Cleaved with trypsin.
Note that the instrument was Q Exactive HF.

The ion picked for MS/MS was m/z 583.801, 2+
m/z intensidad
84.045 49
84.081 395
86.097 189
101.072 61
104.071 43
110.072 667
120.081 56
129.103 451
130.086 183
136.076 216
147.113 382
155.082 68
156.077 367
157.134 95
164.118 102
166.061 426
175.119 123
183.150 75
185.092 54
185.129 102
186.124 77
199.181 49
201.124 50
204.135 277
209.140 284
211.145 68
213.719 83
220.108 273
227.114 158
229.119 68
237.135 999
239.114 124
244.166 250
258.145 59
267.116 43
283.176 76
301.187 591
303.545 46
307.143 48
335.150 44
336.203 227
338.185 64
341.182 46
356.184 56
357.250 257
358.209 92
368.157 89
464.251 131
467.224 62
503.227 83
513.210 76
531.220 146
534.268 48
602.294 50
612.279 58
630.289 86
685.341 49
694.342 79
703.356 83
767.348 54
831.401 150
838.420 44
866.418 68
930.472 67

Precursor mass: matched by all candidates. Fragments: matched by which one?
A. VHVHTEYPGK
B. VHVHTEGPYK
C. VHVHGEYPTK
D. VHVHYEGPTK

Answer A: VHVHTEYPGK. Count of matched b and y ions: 12 for A, 9 for B, 7 for C and 7 for D.

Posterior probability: 99%
Peak assignments:
- 147.113: y1
- 204.135: y2
- 301.187: y3
- 464.251: y4
- 694.342: y6
- 831.401: y7
- 930.472: y8
- 534.268: y9²⁺
- 237.135: b2
- 336.203: b3
- 703.356: b6
- 866.418: b7
- 129.103: y1-H2O
- 130.086: y1-NH3
- 186.124: y2-H2O
- 283.176: y3-H2O
- 685.341: b6-H2O
- 209.140: a2
- 838.420: a7
- 155.082: PG internal
- 239.114: HT internal
- 338.185: VHT internal
- 368.157: HTE internal
- 467.224: VHTE internal
- 531.220: HTEY internal
- 84.045: imm. E-H2O
- 84.081: imm. K-NH3
- 110.072: imm. H
- 136.076: imm. Y